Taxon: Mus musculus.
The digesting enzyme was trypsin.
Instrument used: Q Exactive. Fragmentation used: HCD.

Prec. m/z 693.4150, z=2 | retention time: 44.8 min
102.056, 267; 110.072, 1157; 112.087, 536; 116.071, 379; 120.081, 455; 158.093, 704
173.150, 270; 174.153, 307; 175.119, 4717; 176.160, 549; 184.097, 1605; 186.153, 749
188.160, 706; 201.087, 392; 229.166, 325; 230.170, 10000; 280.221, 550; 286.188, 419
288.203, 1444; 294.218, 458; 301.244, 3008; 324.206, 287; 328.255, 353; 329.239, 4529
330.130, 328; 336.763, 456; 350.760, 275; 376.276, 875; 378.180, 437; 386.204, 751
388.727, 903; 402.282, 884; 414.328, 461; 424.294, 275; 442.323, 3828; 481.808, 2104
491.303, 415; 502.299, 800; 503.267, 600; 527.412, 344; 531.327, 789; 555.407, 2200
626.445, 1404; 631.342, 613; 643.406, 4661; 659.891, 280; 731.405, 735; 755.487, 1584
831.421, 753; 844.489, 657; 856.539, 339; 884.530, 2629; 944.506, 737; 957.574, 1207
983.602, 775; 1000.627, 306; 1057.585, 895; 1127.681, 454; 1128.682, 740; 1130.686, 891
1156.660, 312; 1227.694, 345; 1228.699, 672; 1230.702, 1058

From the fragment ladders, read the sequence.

The precursor at m/z 693.4150, charge 2+, has a neutral mass of 1384.815 Da.

y fragments, read from the C-terminus, starting with one water and one proton (19.018):
y1 175.119: +156.101 = R
y? 502.299: +327.180 = residues not identified by this step
y? 631.342: +129.043 = E
y? 831.421: +200.079 = a gap consistent with A + E
y? 944.506: +113.085 = L/I
y? 1057.585: +113.079 = L/I
How far from the last y ion to MH+? 328.24 = V with the terminal +229.16

b ions read from the N-terminal end; the starting point is a proton (1.007):
b1 329.239: +328.232 = V with the terminal +229.16
b2 442.323: +113.084 = L/I
b3 555.407: +113.084 = L/I
b4 626.445: +71.038 = A
b5 755.487: +129.042 = E
b6 884.530: +129.043 = E
b7 983.602: +99.072 = V
From: last b ion; to: whole peptide (MH+ - H2O); difference: 384.21 = residues not identified by this step

From b 983.602, y 175.119 and the neutral mass: 228.11 = a gap consistent with D + L/I, or E + V, or M + P

Putting the steps together: (+229.16)-VLLAEEV(228.11 Da)R. This is not a full sequence. L stands for leucine or isoleucine, which have the same mass.

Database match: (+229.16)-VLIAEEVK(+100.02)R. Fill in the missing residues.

228.11 Da is K(+100.02), whose residues add up to 228.111.
Whole peptide: calculated 1384.813 Da, measured 1384.815.

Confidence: probable, 90%
Fragment annotation: 175.12 -> y1, 502.30 -> y3, 631.34 -> y4, 831.42 -> y6, 944.51 -> y7, 1057.59 -> y8, 329.24 -> b1, 442.32 -> b2, 555.41 -> b3, 626.45 -> b4, 755.49 -> b5, 884.53 -> b6, 983.60 -> b7, 158.09 -> y1-NH3, 386.20 -> y2-NH3, 301.24 -> a1, 414.33 -> a2, 527.41 -> a3, 856.54 -> a6, 201.09 -> int AE, 330.13 -> int AEE, 102.06 -> immonium E, 112.09 -> immonium R-NH3, 230.17 -> intact tag